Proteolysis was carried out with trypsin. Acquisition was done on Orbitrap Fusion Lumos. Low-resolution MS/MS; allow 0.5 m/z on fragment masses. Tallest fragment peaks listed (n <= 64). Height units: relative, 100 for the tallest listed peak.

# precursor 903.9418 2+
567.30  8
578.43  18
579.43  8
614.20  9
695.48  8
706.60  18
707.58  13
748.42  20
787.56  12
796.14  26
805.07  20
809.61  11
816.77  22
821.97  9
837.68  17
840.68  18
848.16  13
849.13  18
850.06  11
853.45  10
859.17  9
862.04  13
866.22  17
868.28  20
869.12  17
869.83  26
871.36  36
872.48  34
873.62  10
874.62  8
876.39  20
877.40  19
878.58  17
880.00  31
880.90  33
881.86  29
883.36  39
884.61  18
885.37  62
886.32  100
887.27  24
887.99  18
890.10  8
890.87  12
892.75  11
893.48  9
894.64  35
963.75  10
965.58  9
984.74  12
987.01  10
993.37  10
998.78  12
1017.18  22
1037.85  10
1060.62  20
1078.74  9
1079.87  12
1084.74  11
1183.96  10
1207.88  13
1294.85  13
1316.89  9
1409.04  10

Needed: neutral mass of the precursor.
Subtract 1.00728 from the m/z and multiply the result by 2: 1805.869 Da.

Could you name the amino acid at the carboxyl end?
Residue: lysine (K).

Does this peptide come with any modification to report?
Negative.

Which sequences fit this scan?
#1 VVLSNSEDASVQSQSEK: near certain

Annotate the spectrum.
* 578.43 = y5
* 579.43 = y5 isotope
* 748.42 = y14++
* 894.64 = parent-H2O++

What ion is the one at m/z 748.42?
The peak at m/z 748.42 is the ion y14++, which here means the last 14 residues (SNSEDASVQSQSEK), charge 2+.

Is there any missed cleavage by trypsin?
None present.

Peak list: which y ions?
y5 and y14.